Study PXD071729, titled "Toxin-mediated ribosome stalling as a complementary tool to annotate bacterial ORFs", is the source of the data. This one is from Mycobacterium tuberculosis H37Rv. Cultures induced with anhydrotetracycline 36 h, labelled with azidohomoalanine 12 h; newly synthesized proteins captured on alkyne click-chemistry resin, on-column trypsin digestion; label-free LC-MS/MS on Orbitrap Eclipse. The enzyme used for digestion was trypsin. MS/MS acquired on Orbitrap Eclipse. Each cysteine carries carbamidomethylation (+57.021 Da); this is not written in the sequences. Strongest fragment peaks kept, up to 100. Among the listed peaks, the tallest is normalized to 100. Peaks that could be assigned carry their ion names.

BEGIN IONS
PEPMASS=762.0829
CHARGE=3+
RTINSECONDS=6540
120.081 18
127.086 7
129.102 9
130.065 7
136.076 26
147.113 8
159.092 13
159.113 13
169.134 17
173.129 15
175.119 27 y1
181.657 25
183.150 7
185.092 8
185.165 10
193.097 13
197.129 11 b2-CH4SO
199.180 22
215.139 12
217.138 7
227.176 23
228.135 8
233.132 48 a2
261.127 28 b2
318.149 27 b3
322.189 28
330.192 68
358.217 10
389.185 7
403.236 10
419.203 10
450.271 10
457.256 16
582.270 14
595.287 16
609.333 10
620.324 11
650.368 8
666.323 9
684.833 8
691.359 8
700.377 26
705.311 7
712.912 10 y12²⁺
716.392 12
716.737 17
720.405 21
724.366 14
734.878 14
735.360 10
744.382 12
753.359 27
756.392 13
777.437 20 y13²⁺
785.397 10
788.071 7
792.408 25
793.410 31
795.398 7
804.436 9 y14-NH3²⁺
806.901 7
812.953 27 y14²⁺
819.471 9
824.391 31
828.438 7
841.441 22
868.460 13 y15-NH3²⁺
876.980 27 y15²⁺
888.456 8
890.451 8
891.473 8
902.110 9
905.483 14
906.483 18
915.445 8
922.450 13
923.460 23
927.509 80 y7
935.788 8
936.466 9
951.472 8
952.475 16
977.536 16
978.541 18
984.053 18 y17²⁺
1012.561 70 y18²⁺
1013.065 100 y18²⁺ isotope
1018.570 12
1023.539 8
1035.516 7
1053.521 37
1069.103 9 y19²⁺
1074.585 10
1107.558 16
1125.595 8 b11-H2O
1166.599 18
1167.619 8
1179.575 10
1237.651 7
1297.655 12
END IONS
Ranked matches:
1. M[+15.9949]IGITQAEAVLTIELQRPER 90%
Chemical formula: C98H170N28O32S | Share of listed intensity explained: 31% | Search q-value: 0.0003 | From protein: Probable enoyl-CoA hydratase EchA6 (echA6, P9WNP1) | Location: 1-20 | Measured neutral mass: 2283.227 Da
Apparently also in the isolation window: LLMLTDIDGLYTR (2+, m/z 762.41): 227.18 = b2 | 358.22 = b3 | 609.33 = y5 | 724.37 = y6 | 952.48 = y8 | 1053.52 = y9 | 1166.60 = y10 | 1297.66 = y11